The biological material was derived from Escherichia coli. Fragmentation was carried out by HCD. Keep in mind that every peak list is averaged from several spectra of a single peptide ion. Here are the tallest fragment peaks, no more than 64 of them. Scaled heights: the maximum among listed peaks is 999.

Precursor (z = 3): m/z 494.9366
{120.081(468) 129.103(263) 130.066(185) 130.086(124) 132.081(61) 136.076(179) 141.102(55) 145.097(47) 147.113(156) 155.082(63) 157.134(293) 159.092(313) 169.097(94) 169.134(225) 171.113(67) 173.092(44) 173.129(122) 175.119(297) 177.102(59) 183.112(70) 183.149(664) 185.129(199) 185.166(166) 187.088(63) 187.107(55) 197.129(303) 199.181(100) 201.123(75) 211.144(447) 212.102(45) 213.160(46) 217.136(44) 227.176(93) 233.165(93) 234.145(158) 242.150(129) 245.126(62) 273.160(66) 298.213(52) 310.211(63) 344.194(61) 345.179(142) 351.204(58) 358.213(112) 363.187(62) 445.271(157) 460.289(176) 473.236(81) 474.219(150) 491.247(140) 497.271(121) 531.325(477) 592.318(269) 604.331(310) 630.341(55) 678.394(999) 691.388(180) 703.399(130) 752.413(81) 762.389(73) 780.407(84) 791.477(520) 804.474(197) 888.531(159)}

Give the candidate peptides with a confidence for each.
* APIGTGPWVLQESK - 0.99

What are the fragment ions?
W immonium (159.09) | y5 (604.33) | y1-H2O (129.10) | y2 (234.15) | y1 (147.11) | y4-NH3 (474.22) | y3-H2O (345.18) | y4 (491.25) | y6 (703.40) | y1-NH3 (130.09) | b6 (497.27) | b2 (169.10) | b8 (780.41) | y4-H2O (473.24) | a8 (752.41) | b8-H2O (762.39) | y3 (363.19) | a2 (141.10) | y3-H2O(2+) (173.09)

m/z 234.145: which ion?
mz=234.145; ion=y2; description=the last 2 residues (SK), charge 1+

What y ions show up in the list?
y1, y2, y3, y4, y5 and y6.

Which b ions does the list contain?
b2, b6 and b8.